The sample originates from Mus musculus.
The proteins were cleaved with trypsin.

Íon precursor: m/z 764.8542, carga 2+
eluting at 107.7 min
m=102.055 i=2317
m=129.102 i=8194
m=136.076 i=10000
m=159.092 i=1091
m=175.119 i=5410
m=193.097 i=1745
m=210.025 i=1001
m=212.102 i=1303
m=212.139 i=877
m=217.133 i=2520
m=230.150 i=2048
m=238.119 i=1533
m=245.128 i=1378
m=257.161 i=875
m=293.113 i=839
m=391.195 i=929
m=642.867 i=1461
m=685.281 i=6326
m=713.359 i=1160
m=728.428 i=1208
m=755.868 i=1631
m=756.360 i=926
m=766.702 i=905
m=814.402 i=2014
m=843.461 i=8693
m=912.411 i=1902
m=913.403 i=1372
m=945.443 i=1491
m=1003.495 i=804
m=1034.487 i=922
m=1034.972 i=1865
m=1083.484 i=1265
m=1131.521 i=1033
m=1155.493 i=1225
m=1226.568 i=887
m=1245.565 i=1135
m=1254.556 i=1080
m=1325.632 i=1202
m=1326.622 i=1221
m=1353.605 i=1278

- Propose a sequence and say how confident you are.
  WPNWMTGGPETPR
Certainty: very high, 99%
Lower-ranked matches: none close

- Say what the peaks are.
  175.119: y1, 713.359: y7, 814.402: y8, 945.443: y9, 1131.521: y10, 1245.565: y11, 102.055: E immonium, 159.092: W immonium

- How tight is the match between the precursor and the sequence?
  Calculated m/z: 764.8537; error: +0.6 ppm.

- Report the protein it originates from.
  Amino acid transporter heavy chain SLC3A1 (Slc3a1, Q91WV7), residues 439 to 451.

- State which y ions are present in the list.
  y1, y7, y8, y9, y10 and y11.